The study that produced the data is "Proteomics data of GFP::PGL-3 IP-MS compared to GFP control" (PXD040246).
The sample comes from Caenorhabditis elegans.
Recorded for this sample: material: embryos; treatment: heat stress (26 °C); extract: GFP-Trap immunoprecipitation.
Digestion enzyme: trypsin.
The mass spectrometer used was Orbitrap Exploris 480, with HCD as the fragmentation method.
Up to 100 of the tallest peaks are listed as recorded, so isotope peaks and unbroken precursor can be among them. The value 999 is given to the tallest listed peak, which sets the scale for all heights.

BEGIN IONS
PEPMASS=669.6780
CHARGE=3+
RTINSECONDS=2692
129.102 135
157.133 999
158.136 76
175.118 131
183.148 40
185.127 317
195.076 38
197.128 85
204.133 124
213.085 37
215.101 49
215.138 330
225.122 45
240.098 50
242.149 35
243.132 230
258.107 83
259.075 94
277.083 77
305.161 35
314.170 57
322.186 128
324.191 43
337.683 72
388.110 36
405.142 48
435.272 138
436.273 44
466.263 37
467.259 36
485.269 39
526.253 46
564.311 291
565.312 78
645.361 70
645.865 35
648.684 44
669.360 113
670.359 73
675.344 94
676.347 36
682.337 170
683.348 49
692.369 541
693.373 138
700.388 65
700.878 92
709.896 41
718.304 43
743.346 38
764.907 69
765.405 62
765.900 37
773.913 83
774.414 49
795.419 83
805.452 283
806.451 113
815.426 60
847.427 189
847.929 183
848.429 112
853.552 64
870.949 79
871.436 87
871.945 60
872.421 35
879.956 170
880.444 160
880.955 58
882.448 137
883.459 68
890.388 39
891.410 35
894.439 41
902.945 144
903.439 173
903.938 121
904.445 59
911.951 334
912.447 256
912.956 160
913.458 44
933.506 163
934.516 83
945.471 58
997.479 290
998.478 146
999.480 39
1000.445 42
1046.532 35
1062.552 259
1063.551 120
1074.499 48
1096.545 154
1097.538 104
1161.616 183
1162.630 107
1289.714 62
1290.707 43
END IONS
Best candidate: AIEM(+15.99)EQKVEQLQEIFR (0.99)
Chemical formula: C87H143N23O29S | Calculated monoisotopic mass: 2006.0143 Da | Precursor error: -1.0 ppm | Explained intensity: 73% | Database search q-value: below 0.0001 | Protein match: Vitellogenin-5 (vit-5, P06125) | Protein positions: 323-338 | Residues the ladder does not order: A1-I2, E5-Q6
Peak identities: 157.13 a2, 158.14 a2 isotope, 175.12 y1, 185.13 b2, 215.14 int IE-CO, 225.12 int IE-H2O, 240.10 int EQ-H2O, 242.15 int QL, 243.13 int IE, 258.11 int EQ, 259.08 int EM(+15.99)-H2O, 277.08 int EM(+15.99), 305.16 y2-NH3, 314.17 b3, 322.19 y2, 337.68 y5-H2O^2+, 405.14 int M(+15.99)EQ, 435.27 y3, 436.27 y3 isotope, 467.26 y7^2+, 485.27 int EQKV, 564.31 y4, 565.31 y4 isotope, 645.36 y10^2+, 645.87 y10^2+ isotope, 675.34 y5-NH3, 676.35 y5-NH3 isotope, 692.37 y5, 693.37 y5 isotope, 700.39 y11-H2O^2+, 700.88 y11-NH3^2+, 718.30 b6, 764.91 y12-H2O^2+, 765.41 y12-H2O^2+ isotope, 765.90 y12-H2O^2+ 2nd isotope, 773.91 y12^2+, 774.41 y12^2+ isotope, 805.45 y6, 806.45 y6 isotope, 815.43 y13-CH4SO^2+, 847.43 y13^2+, 847.93 y13^2+ isotope, 848.43 y13^2+ 2nd isotope, 879.96 y14-CH4SO^2+, 902.95 y14-H2O^2+, 903.44 y14-H2O^2+ isotope, 903.94 y14-H2O^2+ 2nd isotope, 904.45 y14-H2O^2+ 3rd isotope, 911.95 y14^2+, 912.45 y14^2+ isotope, 912.96 y14^2+ 2nd isotope, 913.46 y14^2+ 3rd isotope, 933.51 y7, 934.52 y7 isotope, 945.47 b8, 1062.55 y8, 1063.55 y8 isotope, 1074.50 b9, 1161.62 y9, 1289.71 y10, 1290.71 y10 isotope